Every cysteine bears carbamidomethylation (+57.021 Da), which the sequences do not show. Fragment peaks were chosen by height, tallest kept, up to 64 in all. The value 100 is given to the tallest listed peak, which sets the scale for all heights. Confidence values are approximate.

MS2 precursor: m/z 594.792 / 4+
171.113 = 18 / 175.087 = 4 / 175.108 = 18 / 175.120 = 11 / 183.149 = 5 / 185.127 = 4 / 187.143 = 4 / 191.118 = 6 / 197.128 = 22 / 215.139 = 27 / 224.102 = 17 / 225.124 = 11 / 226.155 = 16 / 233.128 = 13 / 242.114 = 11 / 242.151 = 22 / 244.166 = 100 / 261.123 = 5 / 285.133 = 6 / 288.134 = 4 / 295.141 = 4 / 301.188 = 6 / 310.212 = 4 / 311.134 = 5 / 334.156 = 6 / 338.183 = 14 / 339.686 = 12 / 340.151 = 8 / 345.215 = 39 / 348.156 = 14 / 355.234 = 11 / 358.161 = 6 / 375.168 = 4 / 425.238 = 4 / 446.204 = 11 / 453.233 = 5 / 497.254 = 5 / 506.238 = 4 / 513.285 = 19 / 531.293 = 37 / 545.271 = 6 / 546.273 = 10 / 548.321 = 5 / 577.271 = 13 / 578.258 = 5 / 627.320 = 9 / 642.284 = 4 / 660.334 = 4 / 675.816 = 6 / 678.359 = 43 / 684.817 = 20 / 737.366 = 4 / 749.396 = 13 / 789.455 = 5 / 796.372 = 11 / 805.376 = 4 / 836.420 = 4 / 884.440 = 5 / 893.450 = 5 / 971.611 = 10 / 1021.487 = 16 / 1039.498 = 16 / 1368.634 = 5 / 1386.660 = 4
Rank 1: ELDLFHFHPYSPGSAFWTPK
Posterior probability: 99%
Mods: none; Formula: C116H154N26O29; Monoisotopic mass: 2375.1375 Da; Explained intensity: 66%; From protein: Threonine--tRNA ligase (thrS, Q1D6E3); Protein positions: 255-274; Organism: Myxococcus xanthus; Order not shown by the fragments: E1-D3, L4-H8, P9-S11, P19-K20
Peak assignments: y2 at 244.166 | y5 at 678.359 | y3 at 345.215 | y4 at 531.293 | a2 at 215.139 | b11-H2O++ at 684.817 | y4-H2O at 513.285 | internal SPG-H2O at 224.102 | y2-H2O at 226.155 | b8-H2O at 1021.487 | b8 at 1039.498 | internal PYS at 348.156 | y6 at 749.396 | internal PY-CO at 233.128 | y5++ at 339.686 | b2-H2O at 225.124 | internal SPG at 242.114 | b3-H2O at 340.151 | internal FH at 285.133 | internal FW at 334.156 | b3 at 358.161 | b4-H2O at 453.233 | y8 at 893.450 | b7-H2O at 884.440 | b11-H2O at 1368.634 | internal PY at 261.123 | b11 at 1386.660 | b14-H2O++ at 805.376 | b6-H2O at 737.366 | internal WT at 288.134 | y12-H2O++ at 660.334 | internal AFWT at 506.238 | y7 at 836.420

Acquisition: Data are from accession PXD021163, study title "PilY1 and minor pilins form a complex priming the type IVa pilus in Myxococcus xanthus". Sample: Myxococcus xanthus DK 1622. The sample: strain: DK1622 derivative. The enzyme used for digestion was trypsin. For these measurements the instrument was Q Exactive.